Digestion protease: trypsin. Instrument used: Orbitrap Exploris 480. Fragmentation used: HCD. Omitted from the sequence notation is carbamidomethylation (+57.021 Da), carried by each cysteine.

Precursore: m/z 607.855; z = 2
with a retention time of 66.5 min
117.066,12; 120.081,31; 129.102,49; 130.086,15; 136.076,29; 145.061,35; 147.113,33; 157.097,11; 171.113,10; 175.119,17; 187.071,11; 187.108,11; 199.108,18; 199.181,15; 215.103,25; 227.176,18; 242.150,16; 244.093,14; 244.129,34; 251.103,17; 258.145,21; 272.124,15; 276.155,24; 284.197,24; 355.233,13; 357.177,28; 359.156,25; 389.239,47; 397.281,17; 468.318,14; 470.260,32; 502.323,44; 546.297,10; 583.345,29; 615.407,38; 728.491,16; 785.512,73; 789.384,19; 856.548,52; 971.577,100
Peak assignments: y(1) 147.11 | y(2) 276.16 | y(3) 389.24 | y(4) 502.32 | y(5) 615.41 | y(6) 728.49 | y(7) 785.51 | y(8) 856.55 | y(9) 971.58 | b(2) 145.06 | b(3) 244.13 | b(4) 359.16 | y(1)-H2O 129.10 | y(1)-NH3 130.09 | y(2)-H2O 258.15 | a(2) 117.07 | int(GV) 157.10 | int(GL) 171.11 | int(DA) 187.07 | int(VD-CO) 187.11 | int(LL-CO) 199.18 | int(VD) 215.10 | int(LL) 227.18 | int(AGL) 242.15 | int(DAG) 244.09 | int(GVD) 272.12 | int(GLL) 284.20 | int(AGLL) 355.23 | int(DAGL) 357.18 | int(GLLL) 397.28
Top hit: SGVDAGLLLLEK (confident, 99%)
Theoretical neutral mass: 1213.6918 Da; Order not shown by the fragments: S1-G2